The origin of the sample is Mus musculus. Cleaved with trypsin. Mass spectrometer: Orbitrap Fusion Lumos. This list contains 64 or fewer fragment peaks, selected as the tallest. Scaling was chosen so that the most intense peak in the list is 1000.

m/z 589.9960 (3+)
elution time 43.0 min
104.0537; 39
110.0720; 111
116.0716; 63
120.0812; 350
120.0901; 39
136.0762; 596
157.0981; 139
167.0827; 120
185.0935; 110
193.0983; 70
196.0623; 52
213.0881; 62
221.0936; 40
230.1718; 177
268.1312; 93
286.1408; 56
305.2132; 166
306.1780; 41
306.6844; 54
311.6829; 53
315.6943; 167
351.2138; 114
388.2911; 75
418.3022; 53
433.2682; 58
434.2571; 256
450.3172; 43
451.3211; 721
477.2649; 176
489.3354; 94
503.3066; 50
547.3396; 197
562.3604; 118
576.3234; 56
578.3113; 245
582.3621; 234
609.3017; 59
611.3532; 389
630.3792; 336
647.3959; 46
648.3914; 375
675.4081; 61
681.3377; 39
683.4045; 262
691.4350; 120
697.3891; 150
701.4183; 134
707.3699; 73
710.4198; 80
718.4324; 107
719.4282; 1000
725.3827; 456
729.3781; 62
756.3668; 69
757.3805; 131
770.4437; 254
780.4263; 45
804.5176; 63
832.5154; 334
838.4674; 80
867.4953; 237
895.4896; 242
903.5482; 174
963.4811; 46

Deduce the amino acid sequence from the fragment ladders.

Precursor neutral mass is 1766.966 Da (m/z 589.9960, charge state 3+).

Here is the y series, read from the C-terminus and starting from water plus a proton (19.018):
y1 451.3211: +432.3033 = K(+304.21)
y2 611.3532: +160.0321 = C(+57.02)
y3 710.4198: +99.0666 = V
Beyond the last y ion, up to the whole peptide (MH+): 1057.55 = residues not identified by this step

b series (read from the N-terminus; start 1.007, a proton):
b2 477.2649: +476.2576 = a gap consistent with D + G, after taking off the terminal +304.21
b3 578.3113: +101.0464 = T
b4 725.3827: +147.0714 = F
b5 838.4674: +113.0847 = L/I
b6 895.4896: +57.0222 = G

b 895.4896 plus y 710.4198 differs from the neutral mass plus two protons by 163.07 = Y

Partial sequence: <476.2576>TFLGYVC(+57.02)K(+304.21). Each L may be isoleucine.

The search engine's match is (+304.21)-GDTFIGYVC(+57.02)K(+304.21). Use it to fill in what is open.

476.2576 = (+304.21)-GD (calculated 476.256)
Total: 1766.952 Da calculated, 1766.966 Da from the precursor.

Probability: 0.99
Peak assignments: 120.0812 -> imm(F) | 136.0762 -> imm(Y) | 305.2132 -> tag ion | 306.1780 -> y2^2+ | 451.3211 -> y1 | 477.2649 -> b2 | 578.3113 -> b3 | 611.3532 -> y2 | 697.3891 -> a4 | 707.3699 -> b4-H2O | 710.4198 -> y3 | 725.3827 -> b4 | 838.4674 -> b5 | 895.4896 -> b6
Probable second peptide in the scan: (+304.21)-EITALAPSTMK(+304.21) (3+, m/z 590.68): 547.3396 -> b2 | 582.3621 -> y2 | 648.3914 -> b3 | 719.4282 -> b4 | 770.4437 -> y4 | 832.5154 -> b5 | 867.4953 -> y5 | 903.5482 -> b6